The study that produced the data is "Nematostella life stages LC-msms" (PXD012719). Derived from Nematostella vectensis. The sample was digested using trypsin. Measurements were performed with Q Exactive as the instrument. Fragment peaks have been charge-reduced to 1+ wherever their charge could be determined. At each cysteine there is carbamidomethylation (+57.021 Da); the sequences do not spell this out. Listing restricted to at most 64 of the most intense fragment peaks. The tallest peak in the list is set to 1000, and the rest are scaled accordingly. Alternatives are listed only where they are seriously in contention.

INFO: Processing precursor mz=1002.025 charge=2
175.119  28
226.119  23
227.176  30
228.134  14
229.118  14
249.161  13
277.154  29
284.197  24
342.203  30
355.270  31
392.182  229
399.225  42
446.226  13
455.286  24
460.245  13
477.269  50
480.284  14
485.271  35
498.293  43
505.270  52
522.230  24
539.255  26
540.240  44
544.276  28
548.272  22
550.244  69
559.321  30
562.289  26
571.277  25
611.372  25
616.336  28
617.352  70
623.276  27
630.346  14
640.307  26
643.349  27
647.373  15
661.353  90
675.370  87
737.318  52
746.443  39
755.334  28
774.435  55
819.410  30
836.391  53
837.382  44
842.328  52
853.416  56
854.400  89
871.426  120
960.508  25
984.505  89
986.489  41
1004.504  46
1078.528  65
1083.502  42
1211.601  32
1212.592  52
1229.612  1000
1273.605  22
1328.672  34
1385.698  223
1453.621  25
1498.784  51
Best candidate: LYDLLGVPQNASDNDIKK
Confidence: high
Theoretical neutral mass: 2002.0371 Da; Intensity explained: 60%; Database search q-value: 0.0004; Source protein: Uncharacterized protein (NEMVEDRAFT_v1g118966, A7SHV1); Taxon: Nematostella vectensis; Precursor neutral mass: 2002.035 Da; Order taken from the database: L1-Y2, P8-Q9, N10-A11, S12-D13, N14-K18
Peak identities:
175.119  28 [?]
226.119  23 [internal-PQ]
227.176  30 [internal-LL]
228.134  14 [?]
229.118  14 [internal-DL]
249.161  13 [a2]
277.154  29 [b2]
284.197  24 [internal-LLG]
342.203  30 [internal-DLL]
355.270  31 [?]
392.182  229 [b3]
399.225  42 [internal-DLLG]
446.226  13 [?]
455.286  24 [?]
460.245  13 [?]
477.269  50 [a4]
480.284  14 [?]
485.271  35 [?]
498.293  43 [?]
505.270  52 [b4]
522.230  24 [?]
539.255  26 [?]
540.240  44 [?]
544.276  28 [?]
548.272  22 [?]
550.244  69 [?]
559.321  30 [?]
562.289  26 [?]
571.277  25 [?]
611.372  25 [?]
616.336  28 [?]
617.352  70 [y5]
623.276  27 [?]
630.346  14 [?]
640.307  26 [?]
643.349  27 [?]
647.373  15 [a6]
661.353  90 [?]
675.370  87 [b6]
737.318  52 [?]
746.443  39 [a7]
755.334  28 [?]
774.435  55 [b7]
819.410  30 [y7]
836.391  53 [?]
837.382  44 [?]
842.328  52 [?]
853.416  56 [?]
854.400  89 [?]
871.426  120 [?]
960.508  25 [?]
984.505  89 [?]
986.489  41 [y9-H2O]
1004.504  46 [y9]
1078.528  65 [?]
1083.502  42 [?]
1211.601  32 [y11-H2O]
1212.592  52 [y11-NH3]
1229.612  1000 [y11]
1273.605  22 [?]
1328.672  34 [y12]
1385.698  223 [y13]
1453.621  25 [?]
1498.784  51 [y14]